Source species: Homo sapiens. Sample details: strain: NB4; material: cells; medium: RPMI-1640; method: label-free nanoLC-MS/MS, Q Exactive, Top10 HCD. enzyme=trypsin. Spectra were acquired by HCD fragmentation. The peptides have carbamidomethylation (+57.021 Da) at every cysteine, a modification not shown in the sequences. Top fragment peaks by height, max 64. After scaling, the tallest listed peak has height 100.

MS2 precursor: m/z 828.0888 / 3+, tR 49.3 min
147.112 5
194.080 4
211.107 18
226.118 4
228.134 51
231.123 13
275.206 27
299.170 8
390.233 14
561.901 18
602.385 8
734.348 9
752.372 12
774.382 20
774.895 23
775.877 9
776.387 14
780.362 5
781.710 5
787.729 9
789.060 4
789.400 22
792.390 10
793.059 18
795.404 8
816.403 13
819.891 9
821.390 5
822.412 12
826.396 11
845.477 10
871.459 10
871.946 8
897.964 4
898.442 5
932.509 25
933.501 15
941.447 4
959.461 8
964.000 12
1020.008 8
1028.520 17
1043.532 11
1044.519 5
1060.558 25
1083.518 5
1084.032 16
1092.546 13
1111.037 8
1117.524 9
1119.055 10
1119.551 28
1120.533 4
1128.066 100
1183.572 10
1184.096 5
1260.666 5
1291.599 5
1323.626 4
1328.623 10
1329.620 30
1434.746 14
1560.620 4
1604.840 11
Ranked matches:
- VQAQENAHGLSSSLQSNELVDKK, 99%
Modified residues: none
Chemical formula: C103H172N32O39
Monoisotopic mass: 2481.2459 Da
Precursor mass error: -0.6 ppm
Share of listed intensity explained: 59%
Cleavages seen: 15 of 22
Source protein: Zinc finger CCHC domain-containing protein 7 (ZCCHC7, Q8N3Z6)
Protein positions: 110-132
Organism: Homo sapiens
Order not fixed by the main ion series: V1-Q2, N6-A7, G9-L10, S13-L14, N17-E18, L19-V20
Assignments:
y1	147.112
b2-17	211.107
b2	228.134
y2	275.206
b3	299.170
y3	390.233
y5	602.385
b15^2+	775.877
precursor-17^3+	822.412
y7	845.477
y16^2+	871.459
y17-18^2+	897.964
y8	932.509
y18^2+	964.000
y19-17^2+	1020.008
y19^2+	1028.520
y9-17	1043.532
y9	1060.558
y20-17^2+	1084.032
y20^2+	1092.546
b11-18	1117.524
y21-18^2+	1119.055
y21-17^2+	1119.551
y21^2+	1128.066
y22-17^2+	1183.572
y11	1260.666
b13-18	1291.599
y13	1434.746
y15	1604.840